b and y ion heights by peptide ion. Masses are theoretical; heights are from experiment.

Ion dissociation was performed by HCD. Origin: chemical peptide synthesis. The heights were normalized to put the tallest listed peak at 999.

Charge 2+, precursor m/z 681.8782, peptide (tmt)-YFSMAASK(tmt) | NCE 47
#1 376.276   320 <y1>
#2 393.234   999 <b1>
#3 463.308   350 <y2>
#4 534.345   230 <y3>
#5 540.302   430 <b2>
#6 605.382   160 <y4>
#7 627.334   619 <b3>
#8 736.422   60 <y5>
#9 758.374   220 <b4>
#10 823.455   60 <y6>
#11 829.412   150 <b5>
#12 900.449   40 <b6>
#13 970.523   20 <y7>

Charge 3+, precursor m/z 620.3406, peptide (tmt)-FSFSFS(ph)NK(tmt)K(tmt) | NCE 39
#1 367.270   140 <y2(2+)>
#2 376.276   999 <y1>
#3 377.239   799 <b1>
#4 424.292   769 <y3(2+)>
#5 464.271   669 <b2>
#6 611.339   350 <b3>
#7 698.371   400 <b4>
#8 845.440   130 <b5>

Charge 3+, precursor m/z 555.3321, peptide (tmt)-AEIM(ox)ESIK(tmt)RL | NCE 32
#1 132.102   20 <y1>
#2 288.203   40 <y2>
#3 301.207   90 <b1>
#4 323.234   30 <y3(2+)>
#5 379.776   50 <y4(2+)>
#6 423.292   999 <y5(2+)>
#7 430.250   270 <b2>
#8 487.813   80 <y6(2+)>
#9 543.334   270 <b3>
#10 617.873   100 <y8(2+)>
#11 682.394   60 <y9(2+)>
#12 688.897   50 <b8(2+)>
#13 690.369   60 <b4>
#14 819.412   100 <b5>
#15 906.444   30 <b6>

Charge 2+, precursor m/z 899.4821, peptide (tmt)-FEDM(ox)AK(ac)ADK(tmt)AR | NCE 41
#1 175.119   559 <y1>
#2 246.156   130 <y2>
#3 377.239   490 <b1>
#4 480.295   20 <y6(2+)>
#5 506.281   410 <b2>
#6 515.814   40 <y7(2+)>
#7 603.414   999 <y3>
#8 621.308   889 <b3>
#9 718.441   80 <y4>
#10 789.478   130 <y5>
#11 959.584   100 <y6>
#12 1030.621   200 <y7>
#13 1421.726   30 <y10>

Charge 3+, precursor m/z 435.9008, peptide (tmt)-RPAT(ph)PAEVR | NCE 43
#1 175.119   939 <y1>
#2 193.639   180 <b1(2+)>
#3 242.166   90 <b2(2+)>
#4 274.187   999 <y2>
#5 277.684   240 <b3(2+)>
#6 286.164   140 <y5(2+)>
#7 368.191   60 <b4(2+)>
#8 386.271   110 <b1>
#9 474.267   360 <y4>
#10 483.324   50 <b2>
#11 571.320   659 <y5>

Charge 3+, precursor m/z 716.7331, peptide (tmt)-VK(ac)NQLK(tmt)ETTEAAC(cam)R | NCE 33
#1 175.119   849 <y1>
#2 329.239   579 <b1>
#3 335.150   90 <y2>
#4 477.224   679 <y4>
#5 499.344   350 <b2>
#6 606.266   160 <y5>
#7 606.397   709 <b6(2+)>
#8 613.387   150 <b3>
#9 647.835   300 <y9(2+)>
#10 670.919   709 <b7(2+)>
#11 704.377   240 <y10(2+)>
#12 707.314   150 <y6>
#13 721.443   340 <b8(2+)>
#14 741.446   370 <b4>
#15 768.406   230 <y11(2+)>
#16 771.966   250 <b9(2+)>
#17 808.362   360 <y7>
#18 825.428   210 <y12(2+)>
#19 836.488   999 <b10(2+)>
#20 854.530   190 <b5>
#21 872.006   709 <b11(2+)>
#22 907.525   669 <b12(2+)>
#23 910.480   879 <y13(2+)>
#24 937.404   360 <y8>
#25 987.540   529 <b13(2+)>

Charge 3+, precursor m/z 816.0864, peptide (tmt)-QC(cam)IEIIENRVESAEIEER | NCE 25
#1 175.119   300 <y1>
#2 304.162   669 <y2>
#3 358.229   110 <b1>
#4 433.204   10 <y3>
#5 518.259   30 <b2>
#6 546.288   150 <y4>
#7 609.310   20 <y10(2+)>
#8 631.344   40 <b3>
#9 666.331   829 <y11(2+)>
#10 693.374   140 <b9(2+)>
#11 742.908   40 <b10(2+)>
#12 746.368   30 <y6>
#13 760.386   180 <b4>
#14 807.430   420 <b11(2+)>
#15 833.400   200 <y7>
#16 843.936   240 <y14(2+)>
#17 850.946   30 <b12(2+)>
#18 873.470   110 <b5>
#19 886.464   100 <b13(2+)>
#20 908.458   40 <y15(2+)>
#21 950.985   410 <b14(2+)>
#22 962.443   70 <y8>
#23 965.000   60 <y16(2+)>
#24 986.554   70 <b6>
#25 1007.527   150 <b15(2+)>
#26 1045.015   130 <y17(2+)>
#27 1061.511   70 <y9>
#28 1072.049   999 <b16(2+)>
#29 1115.597   250 <b7>
#30 1136.570   320 <b17(2+)>

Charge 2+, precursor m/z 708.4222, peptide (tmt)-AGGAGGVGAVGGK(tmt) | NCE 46
#1 301.207   799 <b1>
#2 358.229   440 <b2>
#3 376.276   460 <y1>
#4 415.250   709 <b3>
#5 433.297   370 <y2>
#6 486.287   420 <b4>
#7 490.319   999 <y3>
#8 543.309   400 <b5>
#9 589.387   390 <y4>
#10 600.330   949 <b6>
#11 660.424   160 <y5>
#12 699.399   360 <b7>
#13 717.446   430 <y6>
#14 756.420   619 <b8>
#15 816.514   80 <y7>
#16 827.457   460 <b9>
#17 873.536   50 <y8>
#18 926.526   70 <b10>
#19 930.557   90 <y9>
#20 983.547   50 <b11>
#21 1001.594   30 <y10>
#22 1115.637   40 <y12>

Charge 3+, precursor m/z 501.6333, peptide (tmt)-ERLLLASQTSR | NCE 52
#1 175.119   999 <y1>
#2 246.132   31 <y4(2+)>
#3 258.161   876 <b2(2+)>
#4 262.151   230 <y2>
#5 314.703   169 <b3(2+)>
#6 359.213   507 <b1>
#7 363.199   169 <y3>
#8 371.245   292 <b4(2+)>
#9 427.787   246 <b5(2+)>
#10 463.305   169 <b6(2+)>
#11 491.257   61 <y4>
#12 506.821   92 <b7(2+)>
#13 578.289   184 <y5>
#14 628.398   31 <b3>
#15 649.326   215 <y6>
#16 741.482   61 <b4>
#17 762.410   108 <y7>
#18 854.566   46 <b5>
#19 875.495   46 <y8>
#20 925.603   15 <b6>
#21 988.579   15 <y9>

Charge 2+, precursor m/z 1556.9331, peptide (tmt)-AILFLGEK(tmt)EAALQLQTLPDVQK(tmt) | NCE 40
#1 301.207   529 <b1>
#2 376.276   559 <y1>
#3 414.291   589 <b2>
#4 504.334   430 <y2>
#5 527.375   599 <b3>
#6 603.403   699 <y3>
#7 674.444   569 <b4>
#8 787.528   210 <b5>
#9 801.487   180 <b11(2+)>
#10 815.482   999 <y5>
#11 922.058   200 <b13(2+)>
#12 928.567   230 <y6>
#13 1029.614   160 <y7>
#14 1330.850   190 <b8>
#15 1459.892   200 <b9>
#16 1530.930   110 <b10>

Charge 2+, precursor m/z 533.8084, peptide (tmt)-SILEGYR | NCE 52
#1 175.119   869 <y1>
#2 317.202   999 <b1>
#3 338.182   60 <y2>
#4 395.204   280 <y3>
#5 430.286   649 <b2>
#6 524.246   30 <y4>
#7 543.370   230 <b3>
#8 637.330   30 <y5>
#9 672.413   90 <b4>
#10 729.434   30 <b5>
#11 750.414   10 <y6>